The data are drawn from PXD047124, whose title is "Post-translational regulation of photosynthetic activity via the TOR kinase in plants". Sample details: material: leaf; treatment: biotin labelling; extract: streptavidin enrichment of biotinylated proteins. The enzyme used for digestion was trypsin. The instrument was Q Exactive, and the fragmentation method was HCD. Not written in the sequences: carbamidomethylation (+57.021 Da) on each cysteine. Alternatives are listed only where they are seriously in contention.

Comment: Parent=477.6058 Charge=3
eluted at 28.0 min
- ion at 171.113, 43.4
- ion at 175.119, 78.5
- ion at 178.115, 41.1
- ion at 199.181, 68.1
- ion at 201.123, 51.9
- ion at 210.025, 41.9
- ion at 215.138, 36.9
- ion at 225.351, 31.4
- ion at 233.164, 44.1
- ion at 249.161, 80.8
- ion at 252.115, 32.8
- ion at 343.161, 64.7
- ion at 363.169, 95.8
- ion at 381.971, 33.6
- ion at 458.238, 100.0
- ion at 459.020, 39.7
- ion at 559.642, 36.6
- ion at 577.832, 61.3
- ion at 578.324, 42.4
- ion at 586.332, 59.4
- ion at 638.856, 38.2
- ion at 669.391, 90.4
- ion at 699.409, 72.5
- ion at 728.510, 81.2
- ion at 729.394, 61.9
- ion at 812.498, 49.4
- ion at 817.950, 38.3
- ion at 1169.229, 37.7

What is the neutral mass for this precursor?
First m/z − 1.00728, then × 3: 1429.796 Da.

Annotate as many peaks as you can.
175.119: y1 +R; 458.238: y4 +PAD; 586.332: y5 +K; 699.409: y6 +I; 812.498: y7 +I; 577.832: y10^2+ +NDI; 249.161: a2; 343.161: int LND

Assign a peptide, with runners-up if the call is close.
YLNDIIIKPADR
Match confidence: 99%
Runners-up: none

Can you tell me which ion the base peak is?
You are looking at y4 at m/z 458.238, which corresponds to the last 4 residues (PADR), charge 1+.